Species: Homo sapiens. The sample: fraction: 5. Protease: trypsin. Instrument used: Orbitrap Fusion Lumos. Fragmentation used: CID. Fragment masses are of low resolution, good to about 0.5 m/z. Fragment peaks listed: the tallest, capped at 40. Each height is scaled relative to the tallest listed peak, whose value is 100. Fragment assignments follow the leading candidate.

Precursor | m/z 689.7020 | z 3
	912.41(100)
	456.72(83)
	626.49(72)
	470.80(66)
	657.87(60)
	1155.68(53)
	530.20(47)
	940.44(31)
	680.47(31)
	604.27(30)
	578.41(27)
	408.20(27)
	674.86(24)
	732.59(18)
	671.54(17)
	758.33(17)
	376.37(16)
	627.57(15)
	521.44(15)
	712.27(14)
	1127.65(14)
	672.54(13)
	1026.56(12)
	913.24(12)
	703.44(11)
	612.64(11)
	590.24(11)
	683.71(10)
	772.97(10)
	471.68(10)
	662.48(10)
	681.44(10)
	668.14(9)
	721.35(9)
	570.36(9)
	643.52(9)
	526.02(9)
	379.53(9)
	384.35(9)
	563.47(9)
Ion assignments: 590.24 = y5 | 758.33 = y7 +PA | 408.20 = y8++ +G | 912.41 = y9 +P | 456.72 = y9++ | 521.44 = y10++ +E | 721.35 = y14++ | 626.49 = b4 | 1026.56 = b8 | 1155.68 = b9 +E | 578.41 = b9++ | 712.27 = y14-H2O++ | 683.71 = prec-H2O+++ | 627.57 = b4 13C | 913.24 = y9 13C
Peptide: (+229.16)-GLLLPSSEEPGPAQEASR, 0.90
Mods: a TMT 6/10/11-plex tag on the N-terminus
Theoretical neutral mass: 2066.0847 Da
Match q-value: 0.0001
Organism: Homo sapiens